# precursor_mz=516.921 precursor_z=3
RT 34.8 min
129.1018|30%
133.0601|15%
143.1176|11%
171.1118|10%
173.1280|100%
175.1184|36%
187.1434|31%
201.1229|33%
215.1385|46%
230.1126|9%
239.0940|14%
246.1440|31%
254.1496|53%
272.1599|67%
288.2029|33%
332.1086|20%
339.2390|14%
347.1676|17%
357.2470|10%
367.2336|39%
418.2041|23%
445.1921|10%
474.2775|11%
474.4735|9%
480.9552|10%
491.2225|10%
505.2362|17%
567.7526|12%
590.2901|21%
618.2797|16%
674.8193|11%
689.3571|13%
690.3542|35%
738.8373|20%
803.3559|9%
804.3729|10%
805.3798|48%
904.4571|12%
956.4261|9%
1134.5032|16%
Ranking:
  TVLTDDVDGDQSKR (0.99)
Modifications: none | Formula: C62H105N19O27 | Calculated mass: 1547.7427 Da | Explained intensity: 37% | Cleavages seen: 7 of 13 | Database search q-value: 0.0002 | Precursor neutral mass: 1547.741 Da | Stretches of unproven order: T1-V2, G9-K13
Interpreted peaks:
129.1018|30% <n/a>
133.0601|15% <n/a>
143.1176|11% <n/a>
171.1118|10% <n/a>
173.1280|100% <a_2>
175.1184|36% <y_1>
187.1434|31% <n/a>
201.1229|33% <b_2>
215.1385|46% <n/a>
230.1126|9% <n/a>
239.0940|14% <n/a>
246.1440|31% <n/a>
254.1496|53% <n/a>
272.1599|67% <n/a>
288.2029|33% <n/a>
332.1086|20% <internal TDD>
339.2390|14% <n/a>
347.1676|17% <n/a>
357.2470|10% <n/a>
367.2336|39% <n/a>
418.2041|23% <n/a>
445.1921|10% <internal LTDD>
474.2775|11% <n/a>
474.4735|9% <n/a>
480.9552|10% <n/a>
491.2225|10% <n/a>
505.2362|17% <n/a>
567.7526|12% <y_10(2+)>
590.2901|21% <n/a>
618.2797|16% <y_11(2+)>
674.8193|11% <y_12(2+)>
689.3571|13% <n/a>
690.3542|35% <y_6>
738.8373|20% <n/a>
803.3559|9% <n/a>
804.3729|10% <n/a>
805.3798|48% <y_7>
904.4571|12% <y_8>
956.4261|9% <n/a>
1134.5032|16% <y_10>
Probably mixed in: GATLVVSGDGR, 2+, precursor 516.28. Ions: b_3 230.1126, y_3 347.1676, y_5 491.2225, y_6 590.2901, y_7 689.3571

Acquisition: The sample analysed here came from Arabidopsis thaliana. Recorded for this sample: genotype: PRR9:PRR9-GFP transgenic; material: seedlings; treatment: blue light 40 µmol m-2 s-1; time: 5 h blue light from ZT0 (ZT5); medium: MS medium with 3% sucrose; extract: GFP-Trap immunoprecipitation of PRR9-GFP, on-bead trypsin digest. Proteolysis: trypsin. MS2 spectra: HCD, acquired on Orbitrap Fusion Lumos.